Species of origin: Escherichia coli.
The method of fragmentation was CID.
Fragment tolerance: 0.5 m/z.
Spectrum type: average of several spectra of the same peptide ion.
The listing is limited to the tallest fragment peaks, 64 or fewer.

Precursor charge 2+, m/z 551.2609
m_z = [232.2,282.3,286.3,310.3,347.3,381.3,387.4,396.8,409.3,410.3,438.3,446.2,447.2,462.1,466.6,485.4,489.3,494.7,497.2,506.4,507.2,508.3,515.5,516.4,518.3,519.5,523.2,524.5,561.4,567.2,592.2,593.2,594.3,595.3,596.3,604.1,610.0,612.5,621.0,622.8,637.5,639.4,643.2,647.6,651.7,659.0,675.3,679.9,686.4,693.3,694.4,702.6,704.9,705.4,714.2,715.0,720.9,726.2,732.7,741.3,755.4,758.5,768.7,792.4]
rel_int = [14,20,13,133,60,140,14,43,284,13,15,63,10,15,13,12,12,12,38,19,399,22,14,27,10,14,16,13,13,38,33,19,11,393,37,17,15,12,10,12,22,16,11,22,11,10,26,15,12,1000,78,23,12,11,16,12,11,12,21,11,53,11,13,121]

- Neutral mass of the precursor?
  Computed: 1100.507 Da. Method: (m/z − 1.00728) × 2.

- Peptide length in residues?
  Residue count: 9.

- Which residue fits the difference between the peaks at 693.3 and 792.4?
  The residue matching the gap of 99.1 is valine (V), residue mass 99.1.

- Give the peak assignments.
  507.2 [y4+]; 693.3 [y5+]; 792.4 [y6+]; 396.8 [y6++]; 446.2 [y7++]; 310.3 [b3+]; 409.3 [b4+]; 595.3 [b5+]; 755.4 [b6+]; 675.3 [y5-H2O+]; 282.3 [a3+]; 381.3 [a4+]; 410.3 [b4+ 13C]; 508.3 [y4+ 13C]; 596.3 [b5+ 13C]; 694.4 [y5+ 13C]

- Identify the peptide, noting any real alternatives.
  Q(-17.03)VVVWC(+57.02)DGR
Certainty: high

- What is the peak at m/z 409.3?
  Ion: b4+. m/z: 409.3. Corresponds to the first 4 residues (QVVV), charge 1+.